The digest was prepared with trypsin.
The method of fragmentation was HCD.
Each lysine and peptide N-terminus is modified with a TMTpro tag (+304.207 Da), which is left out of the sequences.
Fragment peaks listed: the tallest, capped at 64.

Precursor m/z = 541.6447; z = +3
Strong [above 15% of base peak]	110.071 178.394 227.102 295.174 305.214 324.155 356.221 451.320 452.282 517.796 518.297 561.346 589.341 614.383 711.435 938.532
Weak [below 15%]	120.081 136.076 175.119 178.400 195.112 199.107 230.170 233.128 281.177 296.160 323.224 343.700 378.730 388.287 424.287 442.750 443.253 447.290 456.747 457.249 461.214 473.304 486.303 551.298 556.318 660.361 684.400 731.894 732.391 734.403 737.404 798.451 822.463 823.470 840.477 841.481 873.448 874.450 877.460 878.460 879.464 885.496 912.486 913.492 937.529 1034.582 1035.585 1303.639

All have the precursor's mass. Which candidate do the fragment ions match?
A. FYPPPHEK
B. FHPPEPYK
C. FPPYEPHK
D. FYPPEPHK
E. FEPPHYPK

The peptide is FHPPEPYK (B). Looking at matched b and y ions, we get 2 for A, 14 for B, 2 for C, 2 for D and 6 for E.

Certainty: 0.99
Fragment matches:
451.320	y1
614.383	y2
711.435	y3
356.221	y3²⁺
840.477	y4
937.529	y5
1034.582	y6
517.796	y6²⁺
452.282	b1
589.341	b2
295.174	b2²⁺
343.700	b3²⁺
912.486	b5
456.747	b5²⁺
822.463	y4-H2O
424.287	a1
561.346	a2
195.112	internal PP
199.107	internal PE-CO
227.102	internal PE
324.155	internal PPE
461.214	internal HPPE
110.071	immonium H
120.081	immonium F
136.076	immonium Y
305.214	whole tag